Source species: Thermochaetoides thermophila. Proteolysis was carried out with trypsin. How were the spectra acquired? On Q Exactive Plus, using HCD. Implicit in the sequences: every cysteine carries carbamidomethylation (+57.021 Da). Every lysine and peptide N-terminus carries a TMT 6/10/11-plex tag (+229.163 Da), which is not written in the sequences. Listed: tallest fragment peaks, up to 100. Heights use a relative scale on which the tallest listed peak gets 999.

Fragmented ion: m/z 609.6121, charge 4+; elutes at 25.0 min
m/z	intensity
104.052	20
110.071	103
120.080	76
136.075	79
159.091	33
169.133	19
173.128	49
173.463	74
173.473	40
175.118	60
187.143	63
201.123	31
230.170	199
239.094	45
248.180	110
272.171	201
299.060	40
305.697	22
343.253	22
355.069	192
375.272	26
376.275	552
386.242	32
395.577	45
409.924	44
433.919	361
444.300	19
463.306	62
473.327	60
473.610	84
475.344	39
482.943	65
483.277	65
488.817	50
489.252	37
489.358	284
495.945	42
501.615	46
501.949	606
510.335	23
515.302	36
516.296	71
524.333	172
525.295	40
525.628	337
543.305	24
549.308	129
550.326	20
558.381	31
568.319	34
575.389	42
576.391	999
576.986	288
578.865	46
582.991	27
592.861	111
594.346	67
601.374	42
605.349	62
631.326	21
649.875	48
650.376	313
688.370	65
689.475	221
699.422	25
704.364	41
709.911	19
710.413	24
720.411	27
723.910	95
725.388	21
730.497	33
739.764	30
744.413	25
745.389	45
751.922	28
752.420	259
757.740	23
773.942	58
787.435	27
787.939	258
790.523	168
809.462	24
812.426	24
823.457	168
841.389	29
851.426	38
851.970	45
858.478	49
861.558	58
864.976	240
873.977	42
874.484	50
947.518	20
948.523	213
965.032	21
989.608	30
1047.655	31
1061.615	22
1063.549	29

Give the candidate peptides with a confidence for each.
- EKLFAHDFGAATISIK, firm

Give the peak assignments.
110.071,immonium H
120.080,immonium F
173.128,internal IS-CO
201.123,internal IS
230.170,intact tag
376.275,y1
395.577,b6 3+
433.919,b7 3+
482.943,b8 3+
483.277,b8 3+ isotope
488.817,b4 2+
489.358,y2
501.949,b9 3+
524.333,b5 2+
525.628,b10 3+
549.308,b11 3+
558.381,y3-H2O
576.391,y3
582.991,b12 3+
592.861,b6 2+
605.349,parent-NH3 4+
650.376,b7 2+
689.475,y4
723.910,b8 2+
752.420,b9 2+
787.939,b10 2+
790.523,y5
823.457,b11 2+
851.970,y14-NH3 2+
861.558,y6
864.976,b12-H2O 2+
873.977,b12 2+
874.484,b12 2+ isotope
965.032,b14-H2O 2+
989.608,y8
1047.655,b5